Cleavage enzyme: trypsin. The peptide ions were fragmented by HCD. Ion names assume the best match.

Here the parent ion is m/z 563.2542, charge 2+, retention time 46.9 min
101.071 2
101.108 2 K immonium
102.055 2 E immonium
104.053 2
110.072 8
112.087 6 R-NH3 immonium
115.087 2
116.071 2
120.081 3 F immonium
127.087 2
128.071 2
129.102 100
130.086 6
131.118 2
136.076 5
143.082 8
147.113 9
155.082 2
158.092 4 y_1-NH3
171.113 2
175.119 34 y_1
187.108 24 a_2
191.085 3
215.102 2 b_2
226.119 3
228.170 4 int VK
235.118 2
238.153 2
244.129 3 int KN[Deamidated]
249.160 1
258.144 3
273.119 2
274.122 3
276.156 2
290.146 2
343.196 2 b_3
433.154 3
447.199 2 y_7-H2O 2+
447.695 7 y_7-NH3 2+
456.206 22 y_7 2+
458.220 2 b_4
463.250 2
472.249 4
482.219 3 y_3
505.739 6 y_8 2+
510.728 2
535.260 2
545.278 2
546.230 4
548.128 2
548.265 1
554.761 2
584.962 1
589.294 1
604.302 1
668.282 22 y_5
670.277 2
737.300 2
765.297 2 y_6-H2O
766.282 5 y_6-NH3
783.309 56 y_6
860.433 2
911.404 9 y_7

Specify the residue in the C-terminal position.
Arginine, written R.

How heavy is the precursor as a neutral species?
First m/z − 1.00728, then × 2: 1124.494 Da.

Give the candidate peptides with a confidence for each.
DVKN[Deamidated]GEC[Carbamidomethyl]FR
How sure: 99%

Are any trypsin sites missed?
No cut occurred after K3, so the count is 1.

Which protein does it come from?
Glycine--tRNA ligase (GARS1, P41250), residues 205 to 213.